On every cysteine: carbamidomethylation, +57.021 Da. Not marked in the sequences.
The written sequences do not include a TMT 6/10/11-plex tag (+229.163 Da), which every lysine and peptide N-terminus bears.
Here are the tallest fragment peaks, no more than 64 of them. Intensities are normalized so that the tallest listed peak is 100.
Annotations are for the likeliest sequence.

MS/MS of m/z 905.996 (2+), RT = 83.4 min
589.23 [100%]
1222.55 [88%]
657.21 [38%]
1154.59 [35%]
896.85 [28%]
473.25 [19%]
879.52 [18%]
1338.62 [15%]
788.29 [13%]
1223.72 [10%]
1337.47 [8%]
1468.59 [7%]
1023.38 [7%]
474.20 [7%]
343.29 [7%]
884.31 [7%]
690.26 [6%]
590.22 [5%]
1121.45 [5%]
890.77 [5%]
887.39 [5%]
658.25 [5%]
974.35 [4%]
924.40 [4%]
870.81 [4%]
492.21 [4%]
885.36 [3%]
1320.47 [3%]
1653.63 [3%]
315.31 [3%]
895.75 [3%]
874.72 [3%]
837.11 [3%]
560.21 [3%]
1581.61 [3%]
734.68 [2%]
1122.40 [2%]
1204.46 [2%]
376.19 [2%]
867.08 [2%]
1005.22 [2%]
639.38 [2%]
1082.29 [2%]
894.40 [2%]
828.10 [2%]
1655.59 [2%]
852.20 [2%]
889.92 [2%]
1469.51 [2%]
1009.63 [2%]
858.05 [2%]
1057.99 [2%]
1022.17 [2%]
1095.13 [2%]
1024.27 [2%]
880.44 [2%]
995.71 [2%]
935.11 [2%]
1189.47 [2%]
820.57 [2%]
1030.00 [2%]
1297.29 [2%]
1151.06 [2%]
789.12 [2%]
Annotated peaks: 343.29 b1, 376.19 y1, 473.25 y2, 474.20 b2, 560.21 y3, 589.23 b3, 590.22 b3 isotope, 639.38 y4-H2O, 657.21 y4, 658.25 y4 isotope, 690.26 b4, 734.68 y11++, 788.29 y5, 789.12 y5 isotope, 887.39 y6, 896.85 parent-H2O++, 924.40 b6, 974.35 y7, 1023.38 b7, 1024.27 b7 isotope, 1121.45 y8, 1122.40 y8 isotope, 1154.59 b8, 1204.46 y9-H2O, 1222.55 y9, 1223.72 y9 isotope, 1337.47 y10, 1338.62 b10, 1468.59 y11, 1469.51 y11 isotope
Proposed peptides:
  IMN(deam)TFSVMPSPK: 99%
Mods: deamidation on N3 | Explained intensity: 82% | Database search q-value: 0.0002 | Precursor neutral mass: 1809.977 Da | Stretches of unproven order: none

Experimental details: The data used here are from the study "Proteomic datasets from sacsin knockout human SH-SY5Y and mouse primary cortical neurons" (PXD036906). Organism: Mus musculus. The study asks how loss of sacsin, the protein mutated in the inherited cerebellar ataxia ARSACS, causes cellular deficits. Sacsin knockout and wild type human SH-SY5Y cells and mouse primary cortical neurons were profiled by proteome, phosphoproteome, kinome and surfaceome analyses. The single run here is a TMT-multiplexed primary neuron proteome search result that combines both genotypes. Peptides were generated by digestion with trypsin. Frag. method: CID. Fragment tolerance: 0.5 m/z.